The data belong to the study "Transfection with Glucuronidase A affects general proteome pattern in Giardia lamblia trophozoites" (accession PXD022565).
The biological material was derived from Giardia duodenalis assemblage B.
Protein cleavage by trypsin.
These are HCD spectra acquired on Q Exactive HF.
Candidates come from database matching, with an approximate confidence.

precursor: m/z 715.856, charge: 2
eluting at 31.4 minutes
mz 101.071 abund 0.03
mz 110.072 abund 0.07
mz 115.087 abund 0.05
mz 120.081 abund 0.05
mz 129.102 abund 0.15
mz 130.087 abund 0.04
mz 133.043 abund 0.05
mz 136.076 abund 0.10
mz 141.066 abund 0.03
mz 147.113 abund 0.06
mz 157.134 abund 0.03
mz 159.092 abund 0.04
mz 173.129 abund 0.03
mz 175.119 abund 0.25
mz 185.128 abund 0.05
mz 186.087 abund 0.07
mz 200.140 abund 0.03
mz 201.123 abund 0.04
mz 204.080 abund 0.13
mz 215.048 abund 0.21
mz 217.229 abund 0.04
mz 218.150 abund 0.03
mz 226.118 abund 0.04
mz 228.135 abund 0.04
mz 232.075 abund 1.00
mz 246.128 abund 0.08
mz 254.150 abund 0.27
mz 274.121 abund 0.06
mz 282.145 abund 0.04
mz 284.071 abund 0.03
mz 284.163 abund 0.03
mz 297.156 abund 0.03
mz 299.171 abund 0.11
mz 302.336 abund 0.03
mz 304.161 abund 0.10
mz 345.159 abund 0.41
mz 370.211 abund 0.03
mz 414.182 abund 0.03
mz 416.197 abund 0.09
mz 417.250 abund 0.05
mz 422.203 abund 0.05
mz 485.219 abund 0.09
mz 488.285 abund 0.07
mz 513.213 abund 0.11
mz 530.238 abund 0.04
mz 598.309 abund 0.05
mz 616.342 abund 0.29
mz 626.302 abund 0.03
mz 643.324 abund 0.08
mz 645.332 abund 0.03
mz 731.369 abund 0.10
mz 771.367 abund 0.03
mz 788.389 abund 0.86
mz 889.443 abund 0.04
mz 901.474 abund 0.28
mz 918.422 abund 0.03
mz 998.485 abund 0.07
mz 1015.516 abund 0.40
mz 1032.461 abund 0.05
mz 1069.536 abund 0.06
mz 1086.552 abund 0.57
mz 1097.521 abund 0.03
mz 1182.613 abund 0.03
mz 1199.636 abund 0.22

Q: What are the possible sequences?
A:
  AC[Carbamidomethyl]IANLGDQAIER, probability 99%

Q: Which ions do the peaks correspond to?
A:
mz,ion
101.07,immonium Q
133.04,immonium C(cam)
157.13,IA-28 internal
175.12,y1
185.13,IA internal
186.09,AN internal
200.14,NL-28 internal
204.08,a2
228.14,NL internal
232.08,b2
246.13,C[Carbamidomethyl]I-28 internal
274.12,C[Carbamidomethyl]I internal
299.17,IAN internal
304.16,y2
345.16,b3
416.20,b4
417.25,y3
488.29,y4
513.21,b5-17
530.24,b5
616.34,y5
626.30,b6-17
643.32,b6
731.37,y6
771.37,y7-17
788.39,y7
901.47,y8
998.49,y9-17
1015.52,y9
1069.54,y10-17
1086.55,y10
1182.61,y11-17
1199.64,y11

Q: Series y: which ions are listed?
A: y1, y2, y3, y4, y5, y6, y7, y8, y9, y10 and y11.

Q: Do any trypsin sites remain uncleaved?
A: No site was missed.